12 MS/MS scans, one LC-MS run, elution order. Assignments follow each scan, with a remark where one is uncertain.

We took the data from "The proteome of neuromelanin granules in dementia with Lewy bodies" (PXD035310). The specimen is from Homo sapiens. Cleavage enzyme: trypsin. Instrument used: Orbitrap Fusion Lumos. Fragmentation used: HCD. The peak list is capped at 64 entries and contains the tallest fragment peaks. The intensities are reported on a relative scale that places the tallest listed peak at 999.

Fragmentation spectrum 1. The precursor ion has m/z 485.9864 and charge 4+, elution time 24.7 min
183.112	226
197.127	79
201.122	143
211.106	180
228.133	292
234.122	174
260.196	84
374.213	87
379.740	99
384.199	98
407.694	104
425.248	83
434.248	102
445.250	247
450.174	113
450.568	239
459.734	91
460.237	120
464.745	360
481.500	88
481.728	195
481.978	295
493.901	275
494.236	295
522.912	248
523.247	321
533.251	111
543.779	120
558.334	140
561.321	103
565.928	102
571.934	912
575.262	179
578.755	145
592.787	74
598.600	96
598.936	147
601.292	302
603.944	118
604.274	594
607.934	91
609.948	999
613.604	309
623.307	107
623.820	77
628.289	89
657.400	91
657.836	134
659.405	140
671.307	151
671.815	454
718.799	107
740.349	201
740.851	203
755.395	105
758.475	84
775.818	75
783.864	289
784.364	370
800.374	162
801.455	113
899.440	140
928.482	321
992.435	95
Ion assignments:
260.196 y2 +IK
561.321 y5 +AET
755.395 y6 +H[Carbamidomethyl]
459.734 y7^2+ +Y
592.787 y9^2+ +HE
671.815 y11^2+ +GT
740.349 y12^2+ +H
493.901 y12^3+
783.864 y13^2+ +S
522.912 y13^3+
571.934 y14^3+ +F
609.948 y15^3+ +N
228.133 b2 +LN
598.936 b15^3+
211.106 b2-17
481.728 parent-17^4+
481.978 parent-17^4+ 13C
494.236 y12^3+ 13C
523.247 y13^3+ 13C
740.851 y12^2+ 13C
784.364 y13^2+ 13C
Putative IDs: {"LNFSHGTHEYH[Carbamidomethyl]AETIK": "70%"}

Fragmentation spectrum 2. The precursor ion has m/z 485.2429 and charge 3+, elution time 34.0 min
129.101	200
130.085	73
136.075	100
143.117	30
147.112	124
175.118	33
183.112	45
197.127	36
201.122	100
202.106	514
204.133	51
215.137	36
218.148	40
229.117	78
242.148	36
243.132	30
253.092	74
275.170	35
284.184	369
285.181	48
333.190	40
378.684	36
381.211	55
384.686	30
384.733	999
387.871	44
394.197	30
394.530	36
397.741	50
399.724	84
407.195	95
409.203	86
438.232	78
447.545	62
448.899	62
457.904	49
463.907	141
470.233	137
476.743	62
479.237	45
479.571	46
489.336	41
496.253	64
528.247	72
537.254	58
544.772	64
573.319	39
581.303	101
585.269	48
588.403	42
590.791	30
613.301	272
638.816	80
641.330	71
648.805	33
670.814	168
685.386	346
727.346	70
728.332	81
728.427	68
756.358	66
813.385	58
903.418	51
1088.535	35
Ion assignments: nothing assigned
Putative IDs: not identified

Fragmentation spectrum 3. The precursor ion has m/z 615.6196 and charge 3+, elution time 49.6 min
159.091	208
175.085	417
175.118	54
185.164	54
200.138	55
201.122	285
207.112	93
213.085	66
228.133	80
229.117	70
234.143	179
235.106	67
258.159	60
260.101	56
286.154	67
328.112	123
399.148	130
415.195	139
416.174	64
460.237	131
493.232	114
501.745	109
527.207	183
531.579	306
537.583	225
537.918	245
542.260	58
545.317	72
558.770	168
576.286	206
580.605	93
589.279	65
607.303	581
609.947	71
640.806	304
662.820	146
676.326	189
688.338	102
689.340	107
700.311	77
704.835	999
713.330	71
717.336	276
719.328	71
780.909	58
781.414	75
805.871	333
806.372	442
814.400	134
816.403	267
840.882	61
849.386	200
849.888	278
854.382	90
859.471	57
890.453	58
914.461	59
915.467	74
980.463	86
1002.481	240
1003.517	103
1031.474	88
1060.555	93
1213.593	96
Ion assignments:
175.118 y1 +R
713.330 y7
576.286 y11^2+
640.806 y12^2+ +E
676.326 y13^2+ +A
704.835 y14^2+ +G
805.871 y15^2+ +W[Oxidation]
537.583 y15^3+
849.386 y16^2+ +S
235.106 b2 +FS
840.882 y16-17^2+
207.112 a2
609.947 parent-17^3+
159.091 imm. W
537.918 y15^3+ 13C
806.372 y15^2+ 13C
849.888 y16^2+ 13C
Putative IDs: {"FSW[Oxidation]GAEGQRPGFGYGGR": "90%"}
Chemical formula: C83H113N25O24; Bonds covered: 8 of 16

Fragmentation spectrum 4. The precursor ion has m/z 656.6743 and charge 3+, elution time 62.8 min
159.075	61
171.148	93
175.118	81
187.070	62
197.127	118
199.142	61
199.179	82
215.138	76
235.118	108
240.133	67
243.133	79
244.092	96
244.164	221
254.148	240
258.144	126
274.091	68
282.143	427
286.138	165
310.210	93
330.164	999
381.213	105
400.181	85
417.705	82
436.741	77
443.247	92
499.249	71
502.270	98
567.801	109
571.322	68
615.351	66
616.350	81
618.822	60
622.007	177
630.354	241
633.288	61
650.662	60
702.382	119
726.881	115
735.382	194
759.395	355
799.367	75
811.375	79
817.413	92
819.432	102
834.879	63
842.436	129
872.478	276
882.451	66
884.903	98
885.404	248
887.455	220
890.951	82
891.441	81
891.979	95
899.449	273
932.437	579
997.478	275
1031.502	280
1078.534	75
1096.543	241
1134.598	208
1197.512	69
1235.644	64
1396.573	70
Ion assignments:
244.164 y2 +PK
1134.598 y10
567.801 y10^2+
1235.644 y11 +T
735.382 y13^2+ +PH
899.449 y16^2+ +DNV
286.138 b2 +[Carbamidomethyl]-LD
400.181 b3 +N
499.249 b4 +V
417.705 b7^2+ +PHT
258.144 a2
650.662 parent-18^3+
Putative IDs: {"[Carbamidomethyl]-LDNVPHTPSSYIETLPK": "30%"}

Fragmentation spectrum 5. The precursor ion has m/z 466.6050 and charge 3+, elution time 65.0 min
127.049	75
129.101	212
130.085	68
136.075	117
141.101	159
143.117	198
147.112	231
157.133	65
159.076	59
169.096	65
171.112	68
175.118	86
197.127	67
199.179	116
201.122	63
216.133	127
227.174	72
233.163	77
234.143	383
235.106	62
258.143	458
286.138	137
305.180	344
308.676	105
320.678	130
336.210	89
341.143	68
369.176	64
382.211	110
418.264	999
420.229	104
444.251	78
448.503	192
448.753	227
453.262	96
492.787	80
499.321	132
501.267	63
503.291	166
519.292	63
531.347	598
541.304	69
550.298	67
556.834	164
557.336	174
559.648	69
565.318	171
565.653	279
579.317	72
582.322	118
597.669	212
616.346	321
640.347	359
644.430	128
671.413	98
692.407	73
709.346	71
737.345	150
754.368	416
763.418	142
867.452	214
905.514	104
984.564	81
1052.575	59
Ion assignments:
147.112 y1 +K
234.143 y2 +S
305.180 y3 +A
418.264 y4 +L
531.347 y5 +L
644.430 y6 +L
984.564 y9 +PEN
492.787 y9^2+
556.834 y10^2+ +K
286.138 b2 +[Carbamidomethyl]-DL
754.368 b6
867.452 b7 +L
129.101 y1-18
130.085 y1-17
216.133 y2-18
201.122 y4-17^2+
737.345 b6-17
369.176 b6-17^2+
258.143 a2
159.076 int AS
199.179 int LL-28
227.174 int LL
341.143 int PEN
557.336 y10^2+ 13C
Putative IDs: {"[Carbamidomethyl]-DLKPENLLLASK": "65%", "D[Carbamidomethyl]LKPENLLLASK": "5%"}
The fragments leave the site open.

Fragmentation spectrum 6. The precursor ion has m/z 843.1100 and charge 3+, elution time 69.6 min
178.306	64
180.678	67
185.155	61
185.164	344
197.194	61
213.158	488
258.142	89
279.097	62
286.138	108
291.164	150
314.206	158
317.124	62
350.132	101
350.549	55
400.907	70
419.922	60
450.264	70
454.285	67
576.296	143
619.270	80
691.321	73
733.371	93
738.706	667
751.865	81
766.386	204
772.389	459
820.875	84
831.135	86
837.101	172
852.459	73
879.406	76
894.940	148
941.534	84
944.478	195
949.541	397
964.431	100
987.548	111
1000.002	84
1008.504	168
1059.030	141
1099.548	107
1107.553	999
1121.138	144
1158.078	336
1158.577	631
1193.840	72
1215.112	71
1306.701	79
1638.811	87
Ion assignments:
291.164 y3 +SGK
576.296 y6 +GLD
691.321 y7 +D
964.431 y9 +SW
894.940 y16^2+
944.478 y17^2+ +V
1008.504 y18^2+ +Q
1059.030 y19^2+ +T
1107.553 y20^2+ +P
738.706 y20^3+
1158.078 y21^2+ +T
772.389 y21^3+
213.158 b2 +VL
314.206 b3 +T
185.164 a2
837.101 parent-18^3+
286.138 int PTS
1158.577 y21^2+ 13C
Putative IDs: {"VLTPTQVK[Formyl]NRPTSISWDGLDSGK": "30%"}

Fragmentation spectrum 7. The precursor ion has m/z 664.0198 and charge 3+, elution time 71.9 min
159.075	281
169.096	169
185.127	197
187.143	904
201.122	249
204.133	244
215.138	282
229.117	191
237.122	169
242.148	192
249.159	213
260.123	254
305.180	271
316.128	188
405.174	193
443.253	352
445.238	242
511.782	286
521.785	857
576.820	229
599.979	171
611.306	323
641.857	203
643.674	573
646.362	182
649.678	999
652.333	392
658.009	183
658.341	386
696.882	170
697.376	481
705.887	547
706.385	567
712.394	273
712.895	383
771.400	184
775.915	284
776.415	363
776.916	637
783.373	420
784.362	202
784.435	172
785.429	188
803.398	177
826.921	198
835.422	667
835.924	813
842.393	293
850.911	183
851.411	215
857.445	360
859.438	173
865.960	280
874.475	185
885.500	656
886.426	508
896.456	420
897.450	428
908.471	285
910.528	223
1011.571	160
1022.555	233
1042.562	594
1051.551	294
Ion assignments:
204.133 y2 +GK
305.180 y3 +T
885.500 y8
443.253 y8^2+
1022.555 y9 +H
511.782 y9^2+
641.857 y11^2+ +LF
705.887 y12^2+ +Q
784.435 y13^2+ +R[Deamidated]
865.960 y14^2+ +Y
159.075 b2 +TG
260.123 b3 +T
201.122 y4-17^2+
696.882 y12-18^2+
697.376 y12-17^2+
775.915 y13-17^2+
857.445 y14-17^2+
405.174 b4-18
803.398 b7-18
658.009 parent-18^3+
658.341 parent-17^3+
706.385 y12^2+ 13C
776.415 y13-17^2+ 13C
776.916 y13-17^2+ 13C2
Putative IDs: {"TGTYR[Deamidated]QLFHPEQLITGK": "99%"}
Chemical formula: C90H140N24O27; Bonds covered: 9 of 16

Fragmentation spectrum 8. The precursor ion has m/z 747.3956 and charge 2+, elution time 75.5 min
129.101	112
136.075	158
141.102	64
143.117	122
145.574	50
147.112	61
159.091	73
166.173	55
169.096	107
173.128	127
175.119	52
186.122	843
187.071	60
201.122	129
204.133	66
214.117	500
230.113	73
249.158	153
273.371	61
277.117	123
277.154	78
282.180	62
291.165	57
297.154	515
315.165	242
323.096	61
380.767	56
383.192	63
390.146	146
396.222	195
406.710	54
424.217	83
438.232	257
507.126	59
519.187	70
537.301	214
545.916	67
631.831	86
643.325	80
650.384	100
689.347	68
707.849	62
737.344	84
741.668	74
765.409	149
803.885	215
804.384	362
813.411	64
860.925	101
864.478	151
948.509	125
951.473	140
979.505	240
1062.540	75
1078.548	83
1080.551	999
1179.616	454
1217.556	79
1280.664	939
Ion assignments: nothing assigned
Putative IDs: not identified

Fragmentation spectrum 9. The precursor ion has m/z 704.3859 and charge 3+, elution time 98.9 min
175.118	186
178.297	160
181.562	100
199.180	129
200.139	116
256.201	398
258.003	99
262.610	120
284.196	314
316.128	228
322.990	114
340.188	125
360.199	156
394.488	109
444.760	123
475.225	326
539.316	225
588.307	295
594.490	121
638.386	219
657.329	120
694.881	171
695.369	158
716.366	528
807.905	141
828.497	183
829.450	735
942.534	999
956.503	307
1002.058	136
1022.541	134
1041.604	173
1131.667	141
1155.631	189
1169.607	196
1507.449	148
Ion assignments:
175.118 y1 +R
360.199 y3 +NA
475.225 y4 +D
588.307 y5 +I
716.366 y6 +Q
829.450 y7 +L
942.534 y8 +L
1041.604 y9 +V
284.196 b2 +[Carbamidomethyl]-IL
956.503 b9
1169.607 b11 +NV
539.316 b5-18
638.386 b6-18
256.201 a2
Putative IDs: {"[Carbamidomethyl]-ILTATVDNANVLLQIDNAR": "65%"}

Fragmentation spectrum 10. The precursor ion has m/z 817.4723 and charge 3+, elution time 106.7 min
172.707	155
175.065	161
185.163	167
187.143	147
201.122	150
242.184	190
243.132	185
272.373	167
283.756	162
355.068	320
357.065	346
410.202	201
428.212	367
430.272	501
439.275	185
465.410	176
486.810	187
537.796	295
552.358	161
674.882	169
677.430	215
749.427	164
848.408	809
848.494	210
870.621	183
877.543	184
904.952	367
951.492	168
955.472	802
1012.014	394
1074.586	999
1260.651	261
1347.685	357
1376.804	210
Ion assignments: nothing assigned
Putative IDs: unidentified

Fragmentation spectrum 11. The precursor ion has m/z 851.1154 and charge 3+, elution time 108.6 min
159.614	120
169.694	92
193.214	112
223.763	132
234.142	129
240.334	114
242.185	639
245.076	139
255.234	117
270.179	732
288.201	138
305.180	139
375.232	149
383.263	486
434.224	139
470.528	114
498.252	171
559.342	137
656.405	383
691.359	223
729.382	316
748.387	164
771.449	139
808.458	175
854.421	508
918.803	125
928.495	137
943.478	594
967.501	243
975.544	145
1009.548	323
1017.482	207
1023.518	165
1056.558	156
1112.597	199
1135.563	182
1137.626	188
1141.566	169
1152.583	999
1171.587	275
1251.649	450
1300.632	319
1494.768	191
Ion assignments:
234.142 y2 +SK
305.180 y3 +A
434.224 y4 +E
691.359 y7 +SVA
854.421 y8 +Y
967.501 y9 +L
1152.583 y11 +GQ
1251.649 y12 +V
1141.566 y21^2+
270.179 b2 +[Carbamidomethyl]-VI
383.263 b3 +L
1009.548 b9
1135.563 y11-17
242.185 a2
245.076 int DE
498.252 int PVSVD
Putative IDs: {"[Carbamidomethyl]-VILPVSVDEYQVGQLYSVAEASK": "70%"}

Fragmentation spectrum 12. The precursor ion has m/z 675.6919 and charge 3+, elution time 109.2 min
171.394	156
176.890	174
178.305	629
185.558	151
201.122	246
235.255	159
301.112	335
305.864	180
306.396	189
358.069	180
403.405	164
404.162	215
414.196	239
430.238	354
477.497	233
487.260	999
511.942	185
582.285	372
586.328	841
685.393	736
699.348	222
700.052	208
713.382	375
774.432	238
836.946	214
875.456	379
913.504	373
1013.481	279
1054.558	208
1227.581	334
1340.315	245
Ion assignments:
430.238 y4
487.260 y5 +G
586.328 y6 +V
685.393 y7 +V
913.504 y9 +DI
301.112 b2 +[Carbamidomethyl]-DQ
414.196 b3 +L
713.382 b6 +SVL
1013.481 b9 +ENG
1227.581 b11 +VD
582.285 b5-18
201.122 int LS
Putative IDs: {"[Carbamidomethyl]-DQLSVLENGVDIVVGTPGR": "65%", "D[Carbamidomethyl]QLSVLENGVDIVVGTPGR": "5%"}
The fragments leave the site open.